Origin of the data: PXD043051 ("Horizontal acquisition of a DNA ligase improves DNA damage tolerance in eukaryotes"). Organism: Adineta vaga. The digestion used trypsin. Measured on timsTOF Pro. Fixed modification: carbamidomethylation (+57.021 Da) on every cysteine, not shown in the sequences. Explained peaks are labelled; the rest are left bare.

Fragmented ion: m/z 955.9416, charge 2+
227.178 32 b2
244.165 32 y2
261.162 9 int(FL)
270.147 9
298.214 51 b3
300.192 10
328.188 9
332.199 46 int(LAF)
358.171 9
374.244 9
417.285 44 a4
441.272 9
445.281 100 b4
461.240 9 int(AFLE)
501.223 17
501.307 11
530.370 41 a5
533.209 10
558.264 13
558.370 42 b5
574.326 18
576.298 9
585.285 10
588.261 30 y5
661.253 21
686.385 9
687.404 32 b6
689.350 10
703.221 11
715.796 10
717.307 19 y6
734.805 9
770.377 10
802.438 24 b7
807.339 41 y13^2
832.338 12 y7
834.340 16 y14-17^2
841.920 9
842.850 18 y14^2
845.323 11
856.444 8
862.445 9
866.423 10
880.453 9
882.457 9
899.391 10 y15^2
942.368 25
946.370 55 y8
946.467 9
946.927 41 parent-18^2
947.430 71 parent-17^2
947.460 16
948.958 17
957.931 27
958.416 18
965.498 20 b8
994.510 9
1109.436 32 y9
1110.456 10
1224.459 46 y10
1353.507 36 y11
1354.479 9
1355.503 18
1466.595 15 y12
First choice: LLAFLEDYNDENDDPK (firm)
Chemical formula: C84H123N19O32
Theoretical neutral mass: 1909.8582 Da
Precursor mass error: +5.5 ppm
Matched intensity: 68%
Backbone bonds with an ion: 12 of 15
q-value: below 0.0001
Order not fixed by the main ion series: N12-D14, P15-K16